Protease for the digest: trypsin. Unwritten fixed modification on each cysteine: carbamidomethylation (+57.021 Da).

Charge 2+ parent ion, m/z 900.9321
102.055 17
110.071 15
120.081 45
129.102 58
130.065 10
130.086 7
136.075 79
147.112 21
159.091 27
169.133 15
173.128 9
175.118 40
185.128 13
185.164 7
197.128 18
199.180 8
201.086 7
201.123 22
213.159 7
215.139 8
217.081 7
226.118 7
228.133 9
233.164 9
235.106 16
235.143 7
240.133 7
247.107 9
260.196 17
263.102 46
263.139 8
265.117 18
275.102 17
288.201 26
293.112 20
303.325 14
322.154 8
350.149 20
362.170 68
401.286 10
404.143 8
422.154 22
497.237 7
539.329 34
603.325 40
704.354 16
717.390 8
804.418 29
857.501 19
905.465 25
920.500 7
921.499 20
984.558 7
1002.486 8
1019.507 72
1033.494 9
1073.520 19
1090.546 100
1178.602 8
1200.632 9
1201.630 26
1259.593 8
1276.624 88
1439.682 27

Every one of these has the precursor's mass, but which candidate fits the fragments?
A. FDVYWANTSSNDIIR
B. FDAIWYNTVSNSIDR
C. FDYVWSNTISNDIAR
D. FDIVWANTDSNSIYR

FDVYWANTSSNDIIR, labeled A.

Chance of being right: 99%
Annotated peaks: y1 +R (175.118) | y2 +I (288.201) | y3 +I (401.286) | y6 +SND (717.390) | y7 +S (804.418) | y8 +T (905.465) | y9 +N (1019.507) | y10 +A (1090.546) | y11 +W (1276.624) | y12 +Y (1439.682) | b2 +FD (263.102) | b3 +V (362.170) | y9-NH3 (1002.486) | y10-NH3 (1073.520) | y11-NH3 (1259.593) | a2 (235.106) | int. VY-CO (235.143) | int. VY (263.139) | int. YW-CO (322.154) | int. YW (350.149) | int. SSND (404.143) | imm F (120.081) | imm Y (136.075) | imm W (159.091)